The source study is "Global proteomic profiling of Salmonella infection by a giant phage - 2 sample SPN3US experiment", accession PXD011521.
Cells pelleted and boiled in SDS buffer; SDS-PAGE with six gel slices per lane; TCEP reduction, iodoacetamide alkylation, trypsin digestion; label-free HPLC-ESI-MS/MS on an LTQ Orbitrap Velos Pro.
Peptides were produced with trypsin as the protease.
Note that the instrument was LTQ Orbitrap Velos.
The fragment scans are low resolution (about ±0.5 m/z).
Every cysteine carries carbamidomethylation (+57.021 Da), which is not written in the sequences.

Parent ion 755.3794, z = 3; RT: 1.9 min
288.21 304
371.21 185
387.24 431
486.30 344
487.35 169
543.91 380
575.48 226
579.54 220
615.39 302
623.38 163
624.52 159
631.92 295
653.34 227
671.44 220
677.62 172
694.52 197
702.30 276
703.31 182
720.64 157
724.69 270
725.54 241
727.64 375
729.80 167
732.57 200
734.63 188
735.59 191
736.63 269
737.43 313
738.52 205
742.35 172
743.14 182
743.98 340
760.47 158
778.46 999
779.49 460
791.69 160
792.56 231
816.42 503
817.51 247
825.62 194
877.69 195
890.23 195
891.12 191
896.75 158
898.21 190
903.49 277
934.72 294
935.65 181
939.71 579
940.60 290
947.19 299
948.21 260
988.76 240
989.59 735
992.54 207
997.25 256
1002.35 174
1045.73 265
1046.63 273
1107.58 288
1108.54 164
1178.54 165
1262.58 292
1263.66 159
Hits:
  (ac)-LDLDTASSQLADDVYEVVLR (prob. 0.60)
Identified fragments: 288.21 is y2; 387.24 is y3; 486.30 is y4; 543.91 is b10^2; 579.54 is b11^2; 615.39 is y5; 653.34 is b6-18; 671.44 is b6; 694.52 is b13^2; 743.98 is b14^2; 760.47 is y6-18; 778.46 is y6; 779.49 is y6 iso1; 816.42 is b15-18^2; 825.62 is b15^2; 890.23 is b16^2; 939.71 is b17^2; 992.54 is y8; 1045.73 is b19^2; 1107.58 is y9; 1108.54 is y9 iso1; 1178.54 is y10